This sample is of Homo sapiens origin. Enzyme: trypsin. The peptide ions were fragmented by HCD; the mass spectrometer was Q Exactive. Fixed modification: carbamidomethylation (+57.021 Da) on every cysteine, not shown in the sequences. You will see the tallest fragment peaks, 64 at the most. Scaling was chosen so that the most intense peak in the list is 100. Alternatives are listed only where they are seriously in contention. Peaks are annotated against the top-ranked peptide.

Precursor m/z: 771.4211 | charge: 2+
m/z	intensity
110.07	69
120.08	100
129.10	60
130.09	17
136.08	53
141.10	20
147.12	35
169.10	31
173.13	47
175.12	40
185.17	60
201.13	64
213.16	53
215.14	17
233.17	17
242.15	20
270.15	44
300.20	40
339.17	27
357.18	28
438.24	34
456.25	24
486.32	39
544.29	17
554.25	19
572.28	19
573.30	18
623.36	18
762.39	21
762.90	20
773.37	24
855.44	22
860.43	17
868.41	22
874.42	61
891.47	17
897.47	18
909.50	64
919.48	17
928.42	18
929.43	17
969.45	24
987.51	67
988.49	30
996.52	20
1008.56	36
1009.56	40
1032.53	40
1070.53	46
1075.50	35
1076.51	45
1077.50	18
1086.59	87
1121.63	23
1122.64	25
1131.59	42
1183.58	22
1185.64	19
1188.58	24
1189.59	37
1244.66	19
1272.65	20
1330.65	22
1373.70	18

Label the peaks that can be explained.
175.12 (y1) | 773.37 (y6) | 874.42 (y7) | 987.51 (y8) | 1086.59 (y9) | 1185.64 (y10) | 1272.65 (y11) | 1373.70 (y12) | 169.10 (b2) | 270.15 (b3) | 357.18 (b4) | 456.25 (b5) | 339.17 (b4-18) | 438.24 (b5-18) | 141.10 (a2) | 242.15 (a3) | 762.39 (p-18^2) | 762.90 (p-17^2) | 110.07 (imm(H)) | 120.08 (imm(F))

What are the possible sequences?
PATSVVITFHNEAR 99%